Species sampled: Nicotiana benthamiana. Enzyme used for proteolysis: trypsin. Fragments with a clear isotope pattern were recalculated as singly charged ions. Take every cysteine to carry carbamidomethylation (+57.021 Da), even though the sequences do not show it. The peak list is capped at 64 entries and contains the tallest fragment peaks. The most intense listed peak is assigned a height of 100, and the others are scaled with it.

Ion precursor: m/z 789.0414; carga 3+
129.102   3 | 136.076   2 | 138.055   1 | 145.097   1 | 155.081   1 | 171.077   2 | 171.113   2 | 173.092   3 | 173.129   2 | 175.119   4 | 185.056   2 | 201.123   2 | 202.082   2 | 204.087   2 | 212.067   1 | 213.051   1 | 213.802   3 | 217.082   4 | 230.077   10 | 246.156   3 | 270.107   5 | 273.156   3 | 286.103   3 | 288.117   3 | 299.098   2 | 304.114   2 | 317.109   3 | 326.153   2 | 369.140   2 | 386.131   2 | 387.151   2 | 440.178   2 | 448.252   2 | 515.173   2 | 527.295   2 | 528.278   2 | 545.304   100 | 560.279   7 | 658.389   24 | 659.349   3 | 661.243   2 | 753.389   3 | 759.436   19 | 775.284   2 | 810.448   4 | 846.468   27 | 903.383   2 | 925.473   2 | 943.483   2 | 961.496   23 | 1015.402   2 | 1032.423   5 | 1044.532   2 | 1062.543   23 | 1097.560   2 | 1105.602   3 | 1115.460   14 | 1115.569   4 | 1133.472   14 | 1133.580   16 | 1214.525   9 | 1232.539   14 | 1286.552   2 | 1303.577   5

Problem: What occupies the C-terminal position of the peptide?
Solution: Arginine (R).

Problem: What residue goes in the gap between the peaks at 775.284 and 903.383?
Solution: The spacing comes out at 128.099. That corresponds to lysine (K), residue mass 128.095.

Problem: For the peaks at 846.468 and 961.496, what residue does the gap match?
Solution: The two peaks differ by 115.028; this matches aspartate (D), residue mass 115.027.

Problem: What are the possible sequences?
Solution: DNSSEQNKETVATDSTLPTTAR (confidence 0.99)

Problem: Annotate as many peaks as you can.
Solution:
AT-CO internal	145.10
AT-H2O internal	155.08
VA internal	171.11
AT internal	173.09
TV-CO internal	173.13
y1	175.12
TV internal	201.12
a2	202.08
b2-H2O	212.07
b2-NH3	213.05
SE internal	217.08
b2	230.08
y2	246.16
ATD-H2O internal	270.11
y5++	273.16
SSE-H2O internal	286.10
ATD internal	288.12
b3-H2O	299.10
SSE internal	304.11
b3	317.11
b4-H2O	386.13
y4	448.25
b5-H2O	515.17
y5-H2O	527.30
y5-NH3	528.28
y5	545.30
y6	658.39
b6	661.24
y7	759.44
b7	775.28
y8	846.47
b8	903.38
y9-H2O	943.48
y9	961.50
b9-NH3	1015.40
b9	1032.42
y10-H2O	1044.53
y10	1062.54
b10-H2O	1115.46
y11-H2O	1115.57
b10	1133.47
y11	1133.58
b11-H2O	1214.53
b11	1232.54
b12-NH3	1286.55
b12	1303.58

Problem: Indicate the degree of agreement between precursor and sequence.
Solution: The calculated m/z comes out at 789.0420, for an error of -0.7 ppm.

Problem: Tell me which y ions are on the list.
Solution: y1, y2, y4, y5, y6, y7, y8, y9, y10 and y11.

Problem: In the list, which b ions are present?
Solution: b2, b3, b6, b7, b8, b9, b10, b11 and b12.